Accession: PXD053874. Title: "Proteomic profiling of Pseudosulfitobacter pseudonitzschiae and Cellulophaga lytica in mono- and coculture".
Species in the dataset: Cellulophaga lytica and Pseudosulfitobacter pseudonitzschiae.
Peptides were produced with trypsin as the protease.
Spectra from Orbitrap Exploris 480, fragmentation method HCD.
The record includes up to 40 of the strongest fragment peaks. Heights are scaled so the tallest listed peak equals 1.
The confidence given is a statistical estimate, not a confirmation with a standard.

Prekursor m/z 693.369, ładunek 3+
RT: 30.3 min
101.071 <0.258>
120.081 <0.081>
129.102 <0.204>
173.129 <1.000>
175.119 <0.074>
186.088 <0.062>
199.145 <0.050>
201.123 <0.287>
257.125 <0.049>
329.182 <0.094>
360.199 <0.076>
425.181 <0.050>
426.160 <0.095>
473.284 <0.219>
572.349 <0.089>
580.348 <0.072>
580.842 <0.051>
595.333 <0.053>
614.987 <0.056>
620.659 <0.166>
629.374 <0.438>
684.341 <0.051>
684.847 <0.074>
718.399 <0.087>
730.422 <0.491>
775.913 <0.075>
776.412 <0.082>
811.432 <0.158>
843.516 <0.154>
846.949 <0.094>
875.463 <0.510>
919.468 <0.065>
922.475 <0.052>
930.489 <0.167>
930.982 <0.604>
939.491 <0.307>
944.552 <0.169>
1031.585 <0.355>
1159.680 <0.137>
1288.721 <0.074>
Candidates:
1. TVQGAADFEKSTLTGVINAR, probability 0.99
Calculated monoisotopic mass: 2077.0804 Da
Explained intensity: 85%
Cleavages seen: 16 of 19
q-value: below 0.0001
Taxon: Cellulophaga lytica
Neutral mass: 2077.085 Da
Residues the ladder does not order: T1-V2, T12-L13, N18-A19
Assignments:
101.071 imm. Q
120.081 imm. F
173.129 a(2)
175.119 y(1)
186.088 int QG
201.123 b(2)
257.125 int QGA
329.182 b(3)
360.199 y(3)
473.284 y(4)
572.349 y(5)
580.348 y(11)²⁺
629.374 y(6)
718.399 y(13)²⁺
730.422 y(7)
775.913 y(14)²⁺
776.412 y(14)²⁺+i
811.432 y(15)²⁺
846.949 y(16)²⁺
875.463 y(17)²⁺
930.489 y(18)-H2O²⁺
930.982 y(18)-NH3²⁺
939.491 y(18)²⁺
944.552 y(9)
1031.585 y(10)
1159.680 y(11)
1288.721 y(12)